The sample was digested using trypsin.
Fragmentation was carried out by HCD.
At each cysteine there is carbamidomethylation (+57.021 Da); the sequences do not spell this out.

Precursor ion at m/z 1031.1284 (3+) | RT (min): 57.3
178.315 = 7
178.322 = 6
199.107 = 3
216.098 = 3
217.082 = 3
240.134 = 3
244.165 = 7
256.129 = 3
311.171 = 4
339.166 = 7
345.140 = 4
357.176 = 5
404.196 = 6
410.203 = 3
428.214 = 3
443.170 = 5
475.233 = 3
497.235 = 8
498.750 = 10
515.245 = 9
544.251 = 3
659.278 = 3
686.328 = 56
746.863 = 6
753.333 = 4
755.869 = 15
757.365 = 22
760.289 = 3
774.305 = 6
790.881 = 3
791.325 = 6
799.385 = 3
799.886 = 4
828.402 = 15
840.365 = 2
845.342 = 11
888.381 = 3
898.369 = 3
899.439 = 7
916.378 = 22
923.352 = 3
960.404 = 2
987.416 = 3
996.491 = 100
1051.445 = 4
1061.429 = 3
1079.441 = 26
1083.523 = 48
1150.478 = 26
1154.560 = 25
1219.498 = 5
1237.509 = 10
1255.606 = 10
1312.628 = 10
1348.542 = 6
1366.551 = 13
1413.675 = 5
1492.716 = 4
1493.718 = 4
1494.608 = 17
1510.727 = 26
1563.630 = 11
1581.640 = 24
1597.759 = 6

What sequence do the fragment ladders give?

Precursor (3+) at m/z 1031.1284: neutral mass 3090.363 Da.

y series (read from the C-terminus; start 19.018, water plus a proton):
y2 244.165: +225.147 = a gap that fits K + P (order open)
y3 404.196: +160.031 = C(+57.02)
y4 475.233: +71.037 = A
y6 686.328: +211.095 = a gap that fits N + P (order open)
y7 757.365: +71.037 = A
y8 828.402: +71.037 = A
y9 899.439: +71.037 = A
y10 996.491: +97.052 = P
y11 1083.523: +87.032 = S
y12 1154.560: +71.037 = A
y13 1255.606: +101.046 = T
y14 1312.628: +57.022 = G
y15 1413.675: +101.047 = T
y16 1510.727: +97.052 = P
y17 1597.759: +87.032 = S
How far from the last y ion to MH+? 1493.61 = a gap (residues unknown)

b series, read from the N-terminus, starting from a proton (1.007):
b(n) 544.251: +543.244 = a gap (residues unknown)
b(n) 659.278: +115.027 = D
b(n) 774.305: +115.027 = D
b(n) 845.342: +71.037 = A
b(n) 916.378: +71.036 = A
b(n) 1079.441: +163.063 = Y
b(n) 1150.478: +71.037 = A
b(n) 1237.509: +87.031 = S
b(n) 1366.551: +129.042 = E
b(n) 1494.608: +128.057 = Q
b(n) 1581.640: +87.032 = S

The steps fix [543.244]DDAAYASEQSPTGTASPAAA[211.095]AC[225.147], where a mass stands for residues that they leave open.

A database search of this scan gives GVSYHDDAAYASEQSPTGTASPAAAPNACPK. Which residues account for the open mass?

Gap 543.244 -> GVSYH (543.244)
Gap 211.095 -> PN (211.096)
Gap 225.147 -> PK (225.148)
The peptide's calculated mass is 3090.363 Da.

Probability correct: 99%
Peak identities: 996.491: y10, 686.328: y6, 1083.523: y11, 1079.441: b10, 1510.727: y16, 1150.478: b11, 1154.560: y12, 1581.640: b15, 757.365: y7, 916.378: b9, 1494.608: b14, 755.869: y16^2, 828.402: y8, 1366.551: b13, 845.342: b8, 1563.630: b15-18, 1312.628: y14, 498.750: y10^2, 1255.606: y13, 1237.509: b12, 515.245: int(PTGTAS), 899.439: y9, 244.165: y2, 404.196: y3, 1597.759: y17, 1348.542: b13-18, 746.863: y16-18^2, 791.325: b15^2, 774.305: b7, 1219.498: b12-18, 1413.675: y15, 357.176: int(PTGT), 443.170: int(PNAC), 1493.718: y16-18 isotope, 345.140: int(SEQ), 1492.716: y16-18, 799.886: y17^2 isotope, 311.171: int(PAAA), 1051.445: a10, 799.385: y17^2, 544.251: b5, 217.082: int(SE), 256.129: int(PTG), 659.278: b6, 428.214: int(PTGTA), 898.369: b9-18, 240.134: int(PAA), 888.381: a9, 1061.429: b10-18, 216.098: int(QS), 475.233: y4, 199.107: int(PT), 960.404: b19-18^2